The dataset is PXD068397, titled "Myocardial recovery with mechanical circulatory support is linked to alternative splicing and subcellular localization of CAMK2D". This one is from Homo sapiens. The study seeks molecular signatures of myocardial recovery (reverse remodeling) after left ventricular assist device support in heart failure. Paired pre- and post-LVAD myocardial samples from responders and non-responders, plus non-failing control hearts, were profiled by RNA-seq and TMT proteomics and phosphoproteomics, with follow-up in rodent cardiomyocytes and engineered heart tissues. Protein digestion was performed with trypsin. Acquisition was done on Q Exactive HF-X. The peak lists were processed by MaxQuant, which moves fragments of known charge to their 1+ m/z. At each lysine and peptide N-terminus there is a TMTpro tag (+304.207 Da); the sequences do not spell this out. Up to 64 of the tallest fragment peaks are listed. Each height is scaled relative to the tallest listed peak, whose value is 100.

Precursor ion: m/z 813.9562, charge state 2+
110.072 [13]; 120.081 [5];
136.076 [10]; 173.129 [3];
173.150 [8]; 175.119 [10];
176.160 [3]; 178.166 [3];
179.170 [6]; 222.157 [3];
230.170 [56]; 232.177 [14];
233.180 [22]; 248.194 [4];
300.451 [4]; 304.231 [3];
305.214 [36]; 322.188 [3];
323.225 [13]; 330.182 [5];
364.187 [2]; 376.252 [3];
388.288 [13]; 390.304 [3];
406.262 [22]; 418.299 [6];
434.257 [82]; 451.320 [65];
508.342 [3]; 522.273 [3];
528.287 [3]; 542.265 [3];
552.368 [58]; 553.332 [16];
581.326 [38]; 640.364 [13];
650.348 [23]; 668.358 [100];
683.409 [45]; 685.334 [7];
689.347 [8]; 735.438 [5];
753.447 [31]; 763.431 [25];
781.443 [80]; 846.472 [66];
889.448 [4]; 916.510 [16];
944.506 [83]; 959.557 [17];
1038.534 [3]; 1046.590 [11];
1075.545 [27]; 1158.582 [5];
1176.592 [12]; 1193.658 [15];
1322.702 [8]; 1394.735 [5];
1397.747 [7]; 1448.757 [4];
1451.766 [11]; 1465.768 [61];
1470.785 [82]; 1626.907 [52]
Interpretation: EFSIYMTK
Estimated probability: 99%
Lower-ranked matches: none close
Modified residues: only the fixed ones; Mass error: -0.3 ppm; Intensity explained: 70%; Backbone bonds with an ion: 7 of 7; Source protein: Aspartate aminotransferase, mitochondrial (GOT2, P00505); Residues: 397-404
Fragment matches: 451.320: y1, 552.368: y2, 683.409: y3, 846.472: y4, 959.557: y5, 1046.590: y6, 1193.658: y7, 434.257: b1, 581.326: b2, 668.358: b3, 781.443: b4, 944.506: b5, 1075.545: b6, 1176.592: b7, 650.348: b3-H2O, 763.431: b4-H2O, 1158.582: b7-H2O, 406.262: a1, 553.332: a2, 640.364: a3, 753.447: a4, 916.510: a5, 1626.907: prec, 364.187: SIY internal, 120.081: Imm-F, 136.076: Imm-Y, 305.214: cleaved tag